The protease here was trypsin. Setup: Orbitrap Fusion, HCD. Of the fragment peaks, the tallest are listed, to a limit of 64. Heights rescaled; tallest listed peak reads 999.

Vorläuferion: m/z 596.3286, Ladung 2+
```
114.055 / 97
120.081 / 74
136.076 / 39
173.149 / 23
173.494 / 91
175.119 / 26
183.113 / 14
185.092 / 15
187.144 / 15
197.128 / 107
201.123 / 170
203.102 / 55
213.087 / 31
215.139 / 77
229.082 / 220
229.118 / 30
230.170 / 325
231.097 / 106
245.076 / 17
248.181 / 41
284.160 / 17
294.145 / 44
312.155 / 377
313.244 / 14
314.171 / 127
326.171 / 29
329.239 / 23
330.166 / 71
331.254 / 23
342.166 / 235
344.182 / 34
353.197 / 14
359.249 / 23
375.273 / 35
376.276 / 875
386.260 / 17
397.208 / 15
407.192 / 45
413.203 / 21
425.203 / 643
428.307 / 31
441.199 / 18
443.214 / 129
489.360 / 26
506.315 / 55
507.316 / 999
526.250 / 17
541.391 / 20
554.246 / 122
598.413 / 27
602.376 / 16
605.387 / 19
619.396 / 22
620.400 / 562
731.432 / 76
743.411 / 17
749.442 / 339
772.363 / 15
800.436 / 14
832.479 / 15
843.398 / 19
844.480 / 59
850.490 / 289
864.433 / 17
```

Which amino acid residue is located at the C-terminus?
Lysine (K)

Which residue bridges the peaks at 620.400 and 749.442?
A residue mass of 129.043, that of glutamate (E), matches the observed gap of 129.042.

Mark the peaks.
114.055 is b1, 187.144 is internal LT-CO, 197.128 is internal LT-H2O, 201.123 is internal DL-CO, 203.102 is internal TE-CO, 213.087 is internal TE-H2O, 215.139 is internal LT, 229.082 is b2, 229.118 is internal DL, 230.170 is cleaved tag, 231.097 is internal TE, 312.155 is internal DLT-H2O, 314.171 is a3, 326.171 is internal LTE-H2O, 330.166 is internal DLT, 342.166 is b3, 344.182 is internal LTE, 359.249 is y1-NH3, 376.276 is y1, 425.203 is b4-H2O, 443.214 is b4, 507.316 is y2, 554.246 is b5-H2O, 620.400 is y3, 731.432 is y4-H2O, 749.442 is y4, 832.479 is y5-H2O, 850.490 is y5

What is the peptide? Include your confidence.
(ac)-ADLTELMK(tmt) - 99%

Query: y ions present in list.
y1, y2, y3, y4 and y5.

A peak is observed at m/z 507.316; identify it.
Peak m/z 507.316 -> y2: the last 2 residues (MK), charge 1+.

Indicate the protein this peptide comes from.
Microsomal glutathione S-transferase 1 (MGST1, P79382), residues 2 to 9.